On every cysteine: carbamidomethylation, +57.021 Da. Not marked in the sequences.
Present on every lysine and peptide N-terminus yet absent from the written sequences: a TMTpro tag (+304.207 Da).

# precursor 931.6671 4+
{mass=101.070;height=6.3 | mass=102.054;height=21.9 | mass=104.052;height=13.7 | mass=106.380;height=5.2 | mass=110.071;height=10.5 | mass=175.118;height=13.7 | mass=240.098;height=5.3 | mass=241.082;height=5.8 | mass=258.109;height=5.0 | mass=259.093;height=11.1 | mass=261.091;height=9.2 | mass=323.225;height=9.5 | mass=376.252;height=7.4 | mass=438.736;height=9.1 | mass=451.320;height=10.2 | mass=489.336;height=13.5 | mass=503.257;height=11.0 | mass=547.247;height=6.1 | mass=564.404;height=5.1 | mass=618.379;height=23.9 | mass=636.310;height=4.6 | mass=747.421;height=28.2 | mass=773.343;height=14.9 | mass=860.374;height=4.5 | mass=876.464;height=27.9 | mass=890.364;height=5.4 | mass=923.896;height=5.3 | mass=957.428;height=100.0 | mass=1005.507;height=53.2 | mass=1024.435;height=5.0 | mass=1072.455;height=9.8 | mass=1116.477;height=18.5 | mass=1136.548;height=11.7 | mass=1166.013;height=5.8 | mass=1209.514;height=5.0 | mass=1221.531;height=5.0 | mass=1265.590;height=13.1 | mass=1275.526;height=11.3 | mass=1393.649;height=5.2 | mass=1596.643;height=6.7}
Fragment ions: 175.12 [y1], 547.25 [y4], 773.34 [y6], 860.37 [y7], 957.43 [y8], 1072.46 [y9], 1209.51 [y10], 1596.64 [y13], 923.90 [y15++], 1116.48 [y19++], 1166.01 [y20++], 376.25 [b1], 489.34 [b2], 618.38 [b3], 747.42 [b4], 876.46 [b5], 1005.51 [b6], 1136.55 [b7], 1265.59 [b8], 1393.65 [b9], 1221.53 [y21-NH3++], 240.10 [int EQ-H2O], 241.08 [int EE-H2O], 258.11 [int EQ], 259.09 [int EE], 261.09 [int EM], 101.07 [imm(Q)], 102.05 [imm(E)], 104.05 [imm(M)], 110.07 [imm(H)]
Proposed sequence: ALEEEEMEQVGQAEHLEEEHDPSPEEQDR (99%)
Precursor error: -1.5 ppm; Neutral mass: 3722.639 Da; Stretches of unproven order: G11-E14, H15-L16, P24-E25, E26-D28

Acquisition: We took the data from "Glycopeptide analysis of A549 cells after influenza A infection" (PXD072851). Experimental condition: organism: Homo sapiens; influenza A virus; strain: A549; material: cells; fraction: F13. Proteins were digested with trypsin. Peptides were fragmented with HCD.